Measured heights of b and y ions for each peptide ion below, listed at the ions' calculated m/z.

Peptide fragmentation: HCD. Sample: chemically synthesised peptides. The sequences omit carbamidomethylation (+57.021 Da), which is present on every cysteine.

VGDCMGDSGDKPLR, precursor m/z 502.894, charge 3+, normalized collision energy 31
157.0972 = 18 = b2 / 175.1190 = 11 = y1 / 272.1241 = 8 = b3 / 288.2030 = 2 = y2 / 343.2032 = 3 = y6++ / 385.2558 = 37 = y3 / 386.7192 = 32 = y7++ / 432.1548 = 3 = b4
444.2327 = 5 = y8++ / 472.7434 = 41 = y9++ / 513.3508 = 30 = y4 / 538.2637 = 41 = y10++ / 618.2790 = 45 = y11++ / 628.3777 = 4 = y5 / 666.7816 = 2 = b13++ / 675.7925 = 29 = y12++
685.3992 = 12 = y6 / 704.3032 = 100 = y13++ / 735.2437 = 2 = b7 / 772.4312 = 29 = y7 / 887.4581 = 13 = y8 / 944.4796 = 51 = y9 / 1075.5200 = 17 = y10

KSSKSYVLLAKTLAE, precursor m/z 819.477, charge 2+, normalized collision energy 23
148.0604 = 3 = y1 / 216.1343 = 3 = b2 / 219.0975 = 5 = y2 / 431.2613 = 9 = b4 / 433.2293 = 8 = y4 / 561.3243 = 10 = y5 / 603.3663 = 9 = b11++ / 632.3614 = 14 = y6
653.8901 = 21 = b12++ / 681.3566 = 5 = b6 / 710.4321 = 63 = b13++ / 711.9138 = 7 = y13++ / 745.4454 = 9 = y7 / 745.9507 = 100 = b14++ / 755.4298 = 20 = y14++ / 780.4250 = 15 = b7
858.5295 = 10 = y8 / 893.5091 = 13 = b8 / 957.5979 = 5 = y9 / 1006.5931 = 18 = b9 / 1077.6302 = 14 = b10 / 1120.6613 = 4 = y10 / 1205.7252 = 8 = b11 / 1207.6932 = 5 = y11
1306.7729 = 3 = b12

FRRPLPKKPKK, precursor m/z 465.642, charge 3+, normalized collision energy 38
147.1128 = 47 = y1 / 230.6426 = 8 = b3++ / 275.2078 = 10 = y2 / 372.2605 = 29 = y3 / 448.2849 = 24 = b7++ / 460.2779 = 14 = b3 / 512.3323 = 100 = b8++ / 560.8588 = 10 = b9++
624.9062 = 32 = b10++ / 670.4147 = 9 = b5 / 725.5032 = 9 = y6 / 767.4675 = 18 = b6 / 895.5624 = 28 = b7 / 1023.6574 = 13 = b8

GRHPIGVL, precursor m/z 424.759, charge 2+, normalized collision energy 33
132.1019 = 26 = y1 / 214.1299 = 20 = b2 / 224.6244 = 3 = b4++ / 231.1703 = 8 = y2 / 281.1664 = 11 = b5++ / 309.6772 = 61 = b6++ / 351.1888 = 82 = b3 / 359.2114 = 12 = b7++
448.2415 = 7 = b4 / 498.3286 = 2 = y5 / 561.3256 = 29 = b5 / 618.3470 = 100 = b6 / 717.4155 = 18 = b7